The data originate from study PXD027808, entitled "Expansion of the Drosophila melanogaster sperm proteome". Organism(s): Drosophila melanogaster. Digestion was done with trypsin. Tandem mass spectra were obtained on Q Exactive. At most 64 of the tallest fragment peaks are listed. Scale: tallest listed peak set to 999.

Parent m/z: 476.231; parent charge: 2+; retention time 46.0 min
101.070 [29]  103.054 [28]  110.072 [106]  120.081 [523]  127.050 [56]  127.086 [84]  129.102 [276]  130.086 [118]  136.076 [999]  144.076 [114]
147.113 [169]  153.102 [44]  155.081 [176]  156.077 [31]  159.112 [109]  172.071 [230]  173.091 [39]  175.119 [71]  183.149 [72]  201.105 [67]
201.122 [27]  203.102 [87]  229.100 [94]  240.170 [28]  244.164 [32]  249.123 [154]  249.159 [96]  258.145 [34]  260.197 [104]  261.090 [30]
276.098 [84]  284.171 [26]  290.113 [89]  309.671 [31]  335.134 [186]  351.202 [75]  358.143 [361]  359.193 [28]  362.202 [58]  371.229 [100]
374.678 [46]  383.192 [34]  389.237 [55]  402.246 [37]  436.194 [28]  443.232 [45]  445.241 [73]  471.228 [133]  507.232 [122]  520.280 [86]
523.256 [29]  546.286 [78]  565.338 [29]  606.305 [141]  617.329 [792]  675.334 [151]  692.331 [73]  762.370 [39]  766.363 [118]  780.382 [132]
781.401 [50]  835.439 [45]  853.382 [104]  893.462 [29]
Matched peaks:
y1 +K	147.113
y2 +I	260.197
y3 +E	389.237
y4 +M	520.280
y5 +P	617.329
y6 +Y	780.382
b2 +NG	172.071
b3 +Y	335.134
y1-H2O	129.102
y1-NH3	130.086
y3-H2O	371.229
a2	144.076
int. PM-CO	201.105
int. PM	229.100
int. ME	261.090
int. PME	358.143
int. PMEI	471.228
Imm-Y	136.076
Suggested sequence: NGYPMEIK
ID confidence: firm, 99%
Formula: C42H66N10O13S
Share of listed intensity explained: 54%
Bonds covered: 6 of 7
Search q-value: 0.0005
Protein match: Aconitate hydratase, mitochondrial (mAcon2, Q8T4D6)
Measured neutral mass: 950.447 Da
Order taken from the database: N1-G2